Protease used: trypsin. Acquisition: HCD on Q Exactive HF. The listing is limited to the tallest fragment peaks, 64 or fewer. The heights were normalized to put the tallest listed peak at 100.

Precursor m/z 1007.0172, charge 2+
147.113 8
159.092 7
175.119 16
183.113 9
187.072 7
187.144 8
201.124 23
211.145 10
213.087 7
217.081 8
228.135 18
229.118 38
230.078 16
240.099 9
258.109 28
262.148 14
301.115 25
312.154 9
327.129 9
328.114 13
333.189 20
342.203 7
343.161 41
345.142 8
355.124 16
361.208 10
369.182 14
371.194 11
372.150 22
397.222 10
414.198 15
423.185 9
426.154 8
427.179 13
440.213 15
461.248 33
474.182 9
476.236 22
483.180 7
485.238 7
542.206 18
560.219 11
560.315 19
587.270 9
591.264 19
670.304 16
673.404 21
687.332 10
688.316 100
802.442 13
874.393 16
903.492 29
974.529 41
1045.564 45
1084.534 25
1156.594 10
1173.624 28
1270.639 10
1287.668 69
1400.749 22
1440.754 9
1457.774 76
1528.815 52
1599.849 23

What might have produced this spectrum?
LNDAAAGLNQAATELVQASR [0.99]

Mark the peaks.
y1 = 175.119, internal-DA = 187.072, b2 = 228.135, internal-ND = 230.078, internal-DAA = 258.109, y2 = 262.148, internal-NDA = 301.115, y3 = 333.189, internal-ELV = 342.203, b3 = 343.161, internal-NDAA = 372.150, b4 = 414.198, y4 = 461.248, b5 = 485.238, y5 = 560.315, y6 = 673.404, y7 = 802.442, y8 = 903.492, y9 = 974.529, y10 = 1045.564, y11-NH3 = 1156.594, y11 = 1173.624, y12-NH3 = 1270.639, y12 = 1287.668, y13 = 1400.749, y14-NH3 = 1440.754, y14 = 1457.774, y15 = 1528.815, y16 = 1599.849